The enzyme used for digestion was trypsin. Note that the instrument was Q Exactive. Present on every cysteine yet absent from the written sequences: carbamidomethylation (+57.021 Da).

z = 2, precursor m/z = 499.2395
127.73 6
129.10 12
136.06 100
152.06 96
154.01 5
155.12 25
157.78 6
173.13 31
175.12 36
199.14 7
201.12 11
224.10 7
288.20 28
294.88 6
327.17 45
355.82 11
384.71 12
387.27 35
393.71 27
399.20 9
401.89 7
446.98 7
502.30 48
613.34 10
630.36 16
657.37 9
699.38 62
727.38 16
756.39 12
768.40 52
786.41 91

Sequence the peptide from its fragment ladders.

Neutral mass 996.464 Da (precursor m/z 499.2395, 2+).

y ions in order from the C-terminus, measured from water plus a proton (19.018):
y1 175.12: +156.10 = R
y2 288.20: +113.08 = L/I
y3 387.27: +99.07 = V
y4 502.30: +115.03 = D
y5 630.36: +128.06 = Q
MH+ minus the last y ion: 367.11 = a gap (residues unknown)

Putting the steps together: <367.11>QDVLR. This is not a full sequence. Mass does not tell L from I, so L stands for either.

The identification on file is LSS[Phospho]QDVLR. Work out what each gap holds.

367.11: LSS[Phospho], 367.114 by calculation
Its calculated mass is 996.464 Da, and the precursor gives 996.464.

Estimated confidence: high, 99%
What each peak is:
- y1, 175.12
- y2, 288.20
- y3, 387.27
- y4, 502.30
- y5, 630.36
- b2, 201.12
- y5-NH3, 613.34
- y6-H3PO4, 699.38
- y7-H3PO4, 786.41
- y7-H3PO4^2, 393.71
- a2, 173.13